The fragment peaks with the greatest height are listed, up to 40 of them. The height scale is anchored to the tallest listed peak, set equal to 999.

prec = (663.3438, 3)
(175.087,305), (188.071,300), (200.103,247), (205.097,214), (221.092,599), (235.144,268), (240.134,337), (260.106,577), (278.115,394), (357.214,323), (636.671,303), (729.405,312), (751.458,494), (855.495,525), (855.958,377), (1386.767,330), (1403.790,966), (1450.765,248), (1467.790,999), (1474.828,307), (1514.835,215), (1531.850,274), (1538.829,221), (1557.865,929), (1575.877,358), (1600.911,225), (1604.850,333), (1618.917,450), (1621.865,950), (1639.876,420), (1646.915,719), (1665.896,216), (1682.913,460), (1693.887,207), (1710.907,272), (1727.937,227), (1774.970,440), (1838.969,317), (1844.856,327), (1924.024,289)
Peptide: LRLRPDRVAM(ox)QDATAQM, probability 85%
Precursor error: +0.2 ppm; Intensity explained: 54%; Bond coverage: 6 of 16; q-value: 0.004; From protein: Probable aconitate hydratase, mitochondrial (aco-2, P34455); Neutral mass: 1987.010 Da
Peaks accounted for: 1467.79 = b12, 1403.79 = b12-CH4SO, 1621.87 = b14-H2O, 1646.92 = b15-CH4SO, 260.11 = y2-H2O, 751.46 = b6, 1682.91 = a15, 1774.97 = b16-CH4SO, 1639.88 = b14, 278.12 = y2, 855.96 = b15(2+), 1575.88 = b14-CH4SO, 1838.97 = b16, 1474.83 = b13-CH4SO, 1710.91 = b15, 1450.77 = b12-NH3, 1538.83 = b13, 1693.89 = b15-NH3

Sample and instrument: The sample material stems from Caenorhabditis elegans. Sample conditions: strain: syp-4::ha(ie29); gfp::cosa-1(meIs8); genotype: HA-tagged SYP-4, GFP-tagged COSA-1; material: meiotic nuclei from germline; time: young adult (48 hours after L1); medium: peptone-enriched nematode growth medium with E. coli OP50; treatment: bait: anti-HA antibody (SYP-4::HA); extract: anti-HA immunoprecipitation, in-gel digestion. Protein cleavage by chymotrypsin.